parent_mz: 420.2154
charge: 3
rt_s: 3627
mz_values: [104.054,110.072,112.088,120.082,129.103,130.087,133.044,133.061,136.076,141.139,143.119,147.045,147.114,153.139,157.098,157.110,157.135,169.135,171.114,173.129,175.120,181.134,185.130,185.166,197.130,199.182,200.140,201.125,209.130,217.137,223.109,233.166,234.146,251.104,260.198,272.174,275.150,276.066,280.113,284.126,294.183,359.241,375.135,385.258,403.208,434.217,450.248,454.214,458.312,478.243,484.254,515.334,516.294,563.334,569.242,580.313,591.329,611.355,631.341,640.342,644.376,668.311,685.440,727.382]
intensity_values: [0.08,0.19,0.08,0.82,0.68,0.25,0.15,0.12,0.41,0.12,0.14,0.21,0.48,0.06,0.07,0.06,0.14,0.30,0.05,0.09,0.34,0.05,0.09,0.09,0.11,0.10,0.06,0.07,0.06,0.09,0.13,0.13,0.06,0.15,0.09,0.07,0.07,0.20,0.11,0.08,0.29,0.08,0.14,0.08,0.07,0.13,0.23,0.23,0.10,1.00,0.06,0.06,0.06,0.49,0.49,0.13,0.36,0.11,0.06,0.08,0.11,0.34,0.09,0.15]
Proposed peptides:
1. RYTGIVDC(cam)FK | 99%
Calculated mass: 1257.6176 Da | Mass error: +5.4 ppm | Intensity explained: 59% | Taxon: Candida albicans | Precursor neutral mass: 1257.624 Da
Peak identities: 478.243 b4, 120.082 F immonium, 129.103 y1-H2O, 563.334 a5, 569.242 y4, 147.114 y1, 136.076 Y immonium, 591.329 b5, 668.311 y5, 294.183 y2, 130.087 y1-NH3, 454.214 y3, 450.248 a4, 276.066 int DC(cam), 133.044 C(cam) immonium, 375.135 int VDC(cam), 143.119 int GI-CO, 112.088 R-NH3 immonium, 171.114 int GI

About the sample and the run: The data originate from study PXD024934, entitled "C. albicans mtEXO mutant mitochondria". Derived from Candida albicans. The sample: material: isolated mitochondria; extract: FASP trypsin digest. The digest was prepared with trypsin. Precursors were fragmented using HCD; instrument: LTQ Orbitrap Elite.